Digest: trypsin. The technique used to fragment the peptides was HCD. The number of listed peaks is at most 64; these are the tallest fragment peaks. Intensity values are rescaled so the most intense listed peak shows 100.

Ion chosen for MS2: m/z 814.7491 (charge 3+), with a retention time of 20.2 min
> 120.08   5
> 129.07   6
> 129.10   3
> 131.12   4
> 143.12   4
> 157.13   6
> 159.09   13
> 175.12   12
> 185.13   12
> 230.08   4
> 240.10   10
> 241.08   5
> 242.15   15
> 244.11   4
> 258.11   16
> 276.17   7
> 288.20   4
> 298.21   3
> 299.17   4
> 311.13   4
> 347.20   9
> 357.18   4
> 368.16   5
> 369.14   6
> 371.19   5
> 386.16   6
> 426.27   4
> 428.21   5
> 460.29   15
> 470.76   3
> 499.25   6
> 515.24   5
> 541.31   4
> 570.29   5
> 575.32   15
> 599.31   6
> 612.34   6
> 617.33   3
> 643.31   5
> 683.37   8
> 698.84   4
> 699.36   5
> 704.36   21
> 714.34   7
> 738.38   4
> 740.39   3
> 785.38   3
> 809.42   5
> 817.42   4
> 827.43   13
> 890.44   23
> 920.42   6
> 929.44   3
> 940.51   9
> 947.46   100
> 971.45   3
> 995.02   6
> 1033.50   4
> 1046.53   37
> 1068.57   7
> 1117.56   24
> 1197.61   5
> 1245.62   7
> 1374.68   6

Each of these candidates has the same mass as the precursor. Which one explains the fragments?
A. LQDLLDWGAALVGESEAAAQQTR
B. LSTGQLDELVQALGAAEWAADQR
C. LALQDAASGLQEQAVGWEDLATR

(C)
Matched b and y ions: 4 for A, 1 for B and 21 for C.

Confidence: 0.99
What each peak is: a2+ 157.13, imm W 159.09, y1+ 175.12, b2+ 185.13, int(QE-H2O) 240.10, int(LQ) 242.15, int(GW) 244.11, int(QE) 258.11, y2+ 276.17, b3+ 298.21, int(GLQ) 299.17, y3+ 347.20, int(LQD) 357.18, int(LQE) 371.19, b4+ 426.27, int(ALQD) 428.21, y4+ 460.29, int(LQEQ) 499.25, y5+ 575.32, b6+ 612.34, b7+ 683.37, y6+ 704.36, b9-H2O+ 809.42, b9+ 827.43, y7+ 890.44, y8-H2O+ 929.44, b10+ 940.51, y8+ 947.46, y9+ 1046.53, b11+ 1068.57, y10+ 1117.56, b12+ 1197.61, y11+ 1245.62, y12+ 1374.68